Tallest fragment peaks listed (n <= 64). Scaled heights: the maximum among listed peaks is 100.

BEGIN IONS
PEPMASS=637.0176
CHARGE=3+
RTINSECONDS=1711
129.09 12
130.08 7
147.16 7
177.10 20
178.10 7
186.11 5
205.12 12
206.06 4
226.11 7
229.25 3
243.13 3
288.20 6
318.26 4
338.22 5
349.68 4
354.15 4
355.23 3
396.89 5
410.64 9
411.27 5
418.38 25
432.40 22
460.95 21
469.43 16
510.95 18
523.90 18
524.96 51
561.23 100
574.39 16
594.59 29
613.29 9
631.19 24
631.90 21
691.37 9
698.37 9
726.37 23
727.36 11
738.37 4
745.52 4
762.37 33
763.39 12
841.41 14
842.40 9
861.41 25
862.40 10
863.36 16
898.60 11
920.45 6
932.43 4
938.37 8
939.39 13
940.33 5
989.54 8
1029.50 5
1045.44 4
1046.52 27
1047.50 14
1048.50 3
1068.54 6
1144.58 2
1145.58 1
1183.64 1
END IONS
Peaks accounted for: y1+ = 147.16, y5+ = 691.37, y6+ = 762.37, y7+ = 861.41, y8+ = 989.54, y9+ = 1046.52, y9++ = 523.90, y10+ = 1183.64, y14++ = 841.41, y14+++ = 561.23, y15++ = 898.60, b5+ = 613.29, b6+ = 726.37, b7+ = 863.36, b7++ = 432.40, b8+ = 920.45, b8++ = 460.95, b9++ = 524.96, b10++ = 574.39, b13++ = 738.37, y1-H2O+ = 129.09, y9-NH3+ = 1029.50, a6+ = 698.37, p-H2O+++ = 631.19, b6+ M+1 = 727.36, y6+ M+1 = 763.39, y7+ M+1 = 862.40, y9+ M+1 = 1047.50
Top hit: IDDRLIHGQVATRWTK [0.99]
Modified residues: none; Mass error: -1.1 ppm; Cleavages seen: 11 of 15; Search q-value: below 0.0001; Precursor neutral mass: 1908.031 Da; Residues the ladder does not order: D3-L5, T12-R13, W14-T15

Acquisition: enzyme=trypsin. Fragmentation by HCD; spectra measured on Orbitrap Fusion. MS2 resolution: low (0.5 m/z tolerance).